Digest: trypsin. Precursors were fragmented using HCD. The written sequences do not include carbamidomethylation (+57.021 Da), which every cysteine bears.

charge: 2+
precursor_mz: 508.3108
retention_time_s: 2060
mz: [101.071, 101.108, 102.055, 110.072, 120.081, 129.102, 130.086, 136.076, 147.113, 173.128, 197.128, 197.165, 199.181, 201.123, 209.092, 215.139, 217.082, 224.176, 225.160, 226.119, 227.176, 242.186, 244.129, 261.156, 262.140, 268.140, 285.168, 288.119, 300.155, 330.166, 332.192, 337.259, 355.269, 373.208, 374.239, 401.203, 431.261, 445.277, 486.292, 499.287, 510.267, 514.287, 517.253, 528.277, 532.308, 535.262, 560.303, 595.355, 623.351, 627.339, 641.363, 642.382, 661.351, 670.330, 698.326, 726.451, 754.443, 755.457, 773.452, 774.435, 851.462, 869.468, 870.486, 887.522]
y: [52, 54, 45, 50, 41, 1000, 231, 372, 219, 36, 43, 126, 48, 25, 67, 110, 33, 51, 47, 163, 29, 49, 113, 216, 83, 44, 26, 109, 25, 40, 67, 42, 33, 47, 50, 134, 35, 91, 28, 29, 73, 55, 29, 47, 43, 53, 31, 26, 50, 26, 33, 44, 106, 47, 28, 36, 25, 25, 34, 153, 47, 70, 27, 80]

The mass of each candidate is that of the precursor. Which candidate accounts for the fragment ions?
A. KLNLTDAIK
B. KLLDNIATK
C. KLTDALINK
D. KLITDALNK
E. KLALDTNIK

(D)

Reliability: 99%
Assigned peaks:
a1 101.108
y1-H2O 129.102
y1-NH3 130.086
y1 147.113
b2-H2O 224.176
b2-NH3 225.160
b2 242.186
y2-NH3 244.129
y2 261.156
int(TDA) 288.119
int(DAL) 300.155
int(ITD) 330.166
b3-H2O 337.259
b3 355.269
y3 374.239
int(ITDA) 401.203
y4 445.277
y5 560.303
b6 642.382
y6 661.351
y7 774.435
y8-NH3 870.486
y8 887.522
Probable second peptide in the scan: ELERLIDK, charge 2, m/z 508.29; its peaks: y2 262.140, b4 528.277, b5 641.363, b6 754.443, y6 773.452, b7 869.468